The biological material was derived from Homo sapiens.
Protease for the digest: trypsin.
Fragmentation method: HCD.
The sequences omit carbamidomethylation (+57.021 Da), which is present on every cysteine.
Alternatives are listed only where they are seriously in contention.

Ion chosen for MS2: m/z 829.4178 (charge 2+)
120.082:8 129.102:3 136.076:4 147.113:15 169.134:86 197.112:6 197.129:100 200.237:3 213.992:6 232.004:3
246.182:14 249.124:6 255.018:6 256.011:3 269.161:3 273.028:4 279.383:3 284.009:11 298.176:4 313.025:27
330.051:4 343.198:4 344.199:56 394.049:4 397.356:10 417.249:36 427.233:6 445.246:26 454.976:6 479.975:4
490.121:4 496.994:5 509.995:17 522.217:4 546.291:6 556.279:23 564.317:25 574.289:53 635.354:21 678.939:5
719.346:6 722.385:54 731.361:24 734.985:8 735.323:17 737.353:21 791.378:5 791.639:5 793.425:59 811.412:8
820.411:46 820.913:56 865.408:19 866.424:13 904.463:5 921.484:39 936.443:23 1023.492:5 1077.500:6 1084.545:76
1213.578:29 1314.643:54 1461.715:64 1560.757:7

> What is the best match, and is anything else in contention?
1. PVFTEYQASAFGNVK: confident, 99%

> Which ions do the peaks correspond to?
- 147.113: y1+
- 246.182: y2+
- 417.249: y4+
- 564.317: y5+
- 635.354: y6+
- 722.385: y7+
- 793.425: y8+
- 921.484: y9+
- 1084.545: y10+
- 1213.578: y11+
- 1314.643: y12+
- 1461.715: y13+
- 731.361: y13++
- 197.129: b2+
- 344.199: b3+
- 445.246: b4+
- 574.289: b5+
- 737.353: b6+
- 865.408: b7+
- 936.443: b8+
- 1023.492: b9+
- 129.102: y1-H2O+
- 343.198: y3-NH3+
- 904.463: y9-NH3+
- 427.233: b4-H2O+
- 556.279: b5-H2O+
- 719.346: b6-H2O+
- 1077.500: b10-NH3+
- 169.134: a2+
- 546.291: a5+
- 820.411: parent-H2O++
- 820.913: parent-NH3++
- 249.124: internal-FT
- 120.082: immonium F
- 136.076: immonium Y

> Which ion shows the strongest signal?
m/z 197.129 represents b2+, namely the first 2 residues (PV), charge 1+.

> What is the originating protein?
Rho-related BTB domain-containing protein 3 (RHOBTB3, O94955), residues 53 to 67.

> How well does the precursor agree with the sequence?
Referenced to the computed m/z of 829.4147, the error is +3.8 ppm.

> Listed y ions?
y1, y2, y4, y5, y6, y7, y8, y9, y10, y11, y12 and y13.